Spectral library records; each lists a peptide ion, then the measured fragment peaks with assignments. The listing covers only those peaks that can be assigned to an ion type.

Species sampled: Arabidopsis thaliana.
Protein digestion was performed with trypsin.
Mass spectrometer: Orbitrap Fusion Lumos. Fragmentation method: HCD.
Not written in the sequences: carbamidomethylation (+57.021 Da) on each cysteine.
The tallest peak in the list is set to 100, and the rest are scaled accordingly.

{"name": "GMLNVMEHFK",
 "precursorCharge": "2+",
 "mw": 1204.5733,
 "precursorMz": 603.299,
 "peaks": [[110.072, 22, "immonium H"], [120.081, 25, "immonium F"], [129.103, 23, "y1-H2O"], [130.087, 9, "y1-NH3"], [147.113, 20, "y1"], [161.075, 66, "a2"], [186.124, 15, "internal NV-CO"], [189.070, 51, "b2"], [200.141, 5, "internal LN-CO"], [214.119, 5, "internal NV"], [228.135, 35, "internal LN"], [267.111, 10, "internal EH"], [285.137, 21, "internal HF"], [294.182, 21, "y2"], [302.155, 14, "b3"], [398.148, 28, "internal MEH"], [431.241, 47, "y3"], [497.221, 9, "internal VMEH"], [498.235, 5, "b5-NH3"], [515.266, 9, "b5"], [542.275, 9, "y4-H2O"], [545.221, 11, "internal MEHF"], [560.281, 24, "y4"], [691.325, 97, "y5"], [790.393, 61, "y6"], [887.414, 23, "y7-NH3"], [904.436, 100, "y7"], [1000.494, 13, "y8-NH3"], [1017.524, 43, "y8"]]}
Probability: 0.99

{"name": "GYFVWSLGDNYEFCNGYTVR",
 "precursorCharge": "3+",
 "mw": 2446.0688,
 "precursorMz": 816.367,
 "peaks": [[120.081, 100, "immonium F"], [133.043, 13, "immonium C(cam)"], [136.076, 63, "immonium Y"], [159.092, 33, "immonium W"], [173.128, 17, "internal SL-CO"], [175.120, 32, "y1"], [193.098, 30, "a2"], [201.124, 12, "internal SL"], [221.092, 26, "b2"], [274.120, 12, "internal WS"], [350.154, 19, "b3-H2O"], [368.162, 43, "b3"], [375.238, 20, "y3"], [467.234, 12, "b4"], [538.305, 9, "y4"], [595.321, 30, "y5"], [709.371, 31, "y6"], [852.367, 7, "y7-NH3"], [869.398, 52, "y7"], [1016.463, 72, "y8"], [1128.490, 7, "y9-NH3"], [1145.509, 43, "y9"], [1422.593, 5, "y11"]]}
Probability: 0.99

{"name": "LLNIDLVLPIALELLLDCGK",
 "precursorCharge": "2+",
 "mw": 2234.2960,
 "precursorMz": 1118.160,
 "peaks": [[199.181, 38, "a2"], [204.134, 11, "y2"], [227.176, 50, "b2"], [282.183, 39, "internal PIA"], [314.172, 13, "internal ALE"], [326.245, 6, "internal LVL"], [328.188, 25, "internal DLV"], [341.220, 69, "b3"], [342.202, 29, "internal IDL"], [343.163, 43, "internal NID"], [356.219, 13, "internal LEL"], [364.165, 36, "y3"], [395.266, 44, "internal LPIA"], [427.256, 11, "internal IALE"], [441.271, 24, "internal IDLV"], [454.306, 16, "b4"], [455.290, 16, "internal LLLD"], [456.245, 42, "internal LNID"], [479.194, 35, "y4"], [524.309, 67, "internal PIALE"], [552.309, 20, "b5-NH3"], [569.330, 30, "b5"], [592.275, 38, "y5"], [637.392, 100, "internal PIALEL"], [665.391, 11, "b6-NH3"], [682.417, 15, "b6"], [705.358, 36, "y6"], [781.484, 13, "b7"], [818.439, 29, "y7"], [947.491, 18, "y8"], [1131.615, 16, "y10"], [1341.747, 90, "y12"], [1454.835, 30, "y13"], [1553.885, 10, "y14"]]}
Probability: 0.99

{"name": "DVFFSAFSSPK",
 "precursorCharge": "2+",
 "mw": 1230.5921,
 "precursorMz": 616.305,
 "peaks": [[120.081, 100, "immonium F"], [129.103, 33, "y1-H2O"], [130.086, 12, "y1-NH3"], [147.113, 25, "y1"], [187.109, 67, "a2"], [207.112, 3, "internal FS-CO"], [215.103, 23, "b2"], [226.156, 4, "y2-H2O"], [235.108, 13, "internal FS"], [244.166, 31, "y2"], [267.151, 20, "internal FF-CO"], [295.143, 7, "internal FF"], [331.198, 11, "y3"], [362.172, 8, "b3"], [418.229, 7, "y4"], [565.299, 7, "y5"], [636.339, 10, "y6"], [723.370, 44, "y7"], [870.440, 27, "y8"], [1017.509, 25, "y9"]]}
Probability: 0.99